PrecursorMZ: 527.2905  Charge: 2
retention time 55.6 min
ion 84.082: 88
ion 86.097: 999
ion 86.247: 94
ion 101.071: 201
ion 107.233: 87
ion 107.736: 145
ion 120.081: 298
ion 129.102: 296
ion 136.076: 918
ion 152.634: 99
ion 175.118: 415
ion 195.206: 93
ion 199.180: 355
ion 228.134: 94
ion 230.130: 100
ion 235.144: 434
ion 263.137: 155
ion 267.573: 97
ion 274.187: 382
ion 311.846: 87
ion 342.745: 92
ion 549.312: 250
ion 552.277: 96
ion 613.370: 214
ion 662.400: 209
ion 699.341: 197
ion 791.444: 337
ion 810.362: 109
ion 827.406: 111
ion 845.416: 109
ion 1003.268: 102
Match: VYEIGAVFR (prob. 85%) or LLQFYDVR (prob. 5%)
PTMs: none
Theoretical neutral mass: 1052.5655 Da
Mass error: +0.9 ppm
Share of listed intensity explained: 57%
Cleavages seen: 4 of 8
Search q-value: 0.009
Observed mass: 1052.566 Da
Residues whose order the peaks leave open: V1-Y2, G5-F8
Ions assigned for the first candidate:
- y1, 175.12
- y5, 549.31
- y6, 662.40
- y7, 791.44
- b2, 263.14
- a2, 235.14
- GAV internal, 228.13
- imm. L/I, 86.10
- imm. F, 120.08
- imm. Y, 136.08

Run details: This sample is of Aspergillus brasiliensis CBS 101740 origin. Experimental condition: strain: CBS 101740; material: conidia; treatment: pulsed light; dose: 1.24 J/cm2. The peptides result from digestion with trypsin. For these measurements the instrument was Q Exactive HF.